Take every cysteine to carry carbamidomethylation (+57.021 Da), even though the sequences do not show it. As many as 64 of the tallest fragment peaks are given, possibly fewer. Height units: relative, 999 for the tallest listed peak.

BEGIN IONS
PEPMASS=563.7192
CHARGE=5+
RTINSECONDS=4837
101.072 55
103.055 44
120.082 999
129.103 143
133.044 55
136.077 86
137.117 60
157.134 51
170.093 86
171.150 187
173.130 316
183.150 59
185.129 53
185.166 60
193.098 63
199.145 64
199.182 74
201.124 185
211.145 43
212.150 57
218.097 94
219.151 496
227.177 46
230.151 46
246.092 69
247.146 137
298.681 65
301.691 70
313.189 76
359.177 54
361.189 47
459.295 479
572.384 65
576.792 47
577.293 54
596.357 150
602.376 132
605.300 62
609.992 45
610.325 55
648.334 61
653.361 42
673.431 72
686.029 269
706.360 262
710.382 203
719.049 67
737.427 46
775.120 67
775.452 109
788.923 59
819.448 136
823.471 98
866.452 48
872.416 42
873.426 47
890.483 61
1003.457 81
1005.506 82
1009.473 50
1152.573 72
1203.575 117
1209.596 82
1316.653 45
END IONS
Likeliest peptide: FVNMLLSHGIKPILVFDGCTLPSKK
Match probability: 0.90
Mods: only the fixed ones | Molecular formula: C130H212N32O33S2 | Explained intensity: 46% | Bonds covered: 10 of 24 | From protein: Exonuclease 1 (EXO1, Q9UQ84) | Observed mass: 2813.560 Da | Residues the ladder does not order: F1-V2, L6-V15, G18-C19, P22-K25
Matched peaks: 120.08 [imm. F]; 129.10 [y1-H2O]; 133.04 [imm. C(cam)]; 219.15 [a2]; 230.15 [y4++]; 247.15 [b2]; 313.19 [internal-PSK]; 359.18 [internal-NML]; 361.19 [b3]; 459.30 [y4]; 572.38 [y5]; 576.79 [y10++]; 577.29 [y10++ 13C]; 673.43 [y6]; 737.43 [y20+++]; 775.12 [y21+++]; 775.45 [y21+++ 13C]; 823.47 [b15-NH3++]; 890.48 [y8]; 1005.51 [y9]; 1152.57 [y10]

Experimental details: Species of origin: Homo sapiens. Conditions of this sample: extract: whole proteome; method: triplex SILAC (light/medium/heavy), basic reversed-phase fractionation, Q Exactive; silac mix: light DMSO, medium lenalidomide 1 uM, heavy lenalidomide 10 uM; fraction: 16. Digest: trypsin. Precursors were fragmented using HCD.